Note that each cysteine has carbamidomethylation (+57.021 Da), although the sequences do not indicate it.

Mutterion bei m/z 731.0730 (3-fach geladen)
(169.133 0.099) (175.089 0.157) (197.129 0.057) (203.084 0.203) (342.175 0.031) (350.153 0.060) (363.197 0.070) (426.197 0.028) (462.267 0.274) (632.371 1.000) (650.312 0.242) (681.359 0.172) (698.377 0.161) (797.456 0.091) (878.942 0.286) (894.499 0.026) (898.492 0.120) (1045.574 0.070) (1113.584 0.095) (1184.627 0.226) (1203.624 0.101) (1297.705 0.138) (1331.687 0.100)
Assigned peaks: {"169.133": "internal VP-CO", "197.129": "internal VP", "342.175": "b(3)", "363.197": "y(3)", "462.267": "y(4)", "632.371": "y(6)", "681.359": "b(7)-NH3", "698.377": "b(7)", "894.499": "b(9)", "1113.584": "y(11)", "1184.627": "y(12)", "1297.705": "y(13)"}
Ranking:
1) LNNISGVPVLAN(-nh3)GDLVGIVTSR (prob. 0.35)

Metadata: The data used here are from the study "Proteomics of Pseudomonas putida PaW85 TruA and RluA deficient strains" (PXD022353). In terms of species, the sample is from Pseudomonas putida KT2440. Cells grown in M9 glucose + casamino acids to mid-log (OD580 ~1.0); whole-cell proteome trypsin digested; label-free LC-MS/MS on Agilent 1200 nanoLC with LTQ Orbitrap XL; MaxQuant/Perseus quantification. The sample: strain: PaW85 (KT2440 isogenic); material: whole cells; genotype: wild type; medium: M9 glucose + casamino acids; time: mid-log phase. Protein digestion was performed with trypsin. The experiment used LTQ Orbitrap XL as its mass spectrometer.